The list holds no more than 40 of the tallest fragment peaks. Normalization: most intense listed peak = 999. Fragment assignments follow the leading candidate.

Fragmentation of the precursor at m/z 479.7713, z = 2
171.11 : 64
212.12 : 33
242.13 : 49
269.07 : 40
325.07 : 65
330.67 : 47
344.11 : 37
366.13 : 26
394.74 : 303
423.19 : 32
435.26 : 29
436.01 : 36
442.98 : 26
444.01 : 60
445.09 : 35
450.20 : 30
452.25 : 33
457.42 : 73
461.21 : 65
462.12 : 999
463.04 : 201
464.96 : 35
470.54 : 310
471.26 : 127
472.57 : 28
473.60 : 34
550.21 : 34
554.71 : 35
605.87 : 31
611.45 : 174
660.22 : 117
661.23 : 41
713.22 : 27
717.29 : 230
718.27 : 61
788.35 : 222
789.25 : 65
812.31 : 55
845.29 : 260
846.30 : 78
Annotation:
ion	m/z
b2	171.11
b3	242.13
y5 2+	330.67
y7 2+	394.74
y8 2+	423.19
parent-H2O 2+	470.54
y5	660.22
y5 isotope	661.23
b7	713.22
y6	717.29
y6 isotope	718.27
y7	788.35
y7 isotope	789.25
b8	812.31
y8	845.29
y8 isotope	846.30
Putative IDs:
1. IGAGPW[Dioxidation]VVK	probable, 85%
Molecular formula: C45H71N11O12
Monoisotopic mass: 957.5284 Da
Error: -0.3 ppm
Matched intensity: 46%
Backbone bonds with an ion: 6 of 8
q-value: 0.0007
Measured neutral mass: 957.528 Da
Order not fixed by the main ion series: P5-V7

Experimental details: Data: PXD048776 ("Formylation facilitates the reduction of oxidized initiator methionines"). In terms of species, the sample is from Escherichia coli. In vitro reduction of oxidized formylated substrate by MsrA or MsrB; peptides analysed on a 30 cm C18 nanoLC column with an Easy nLC-1200 coupled to an Orbitrap Fusion Lumos, positive mode, data-dependent acquisition with CID ion-trap MS2. Peptides were generated by digestion with trypsin. Fragmentation type: CID. MS2 resolution: low (0.5 m/z tolerance).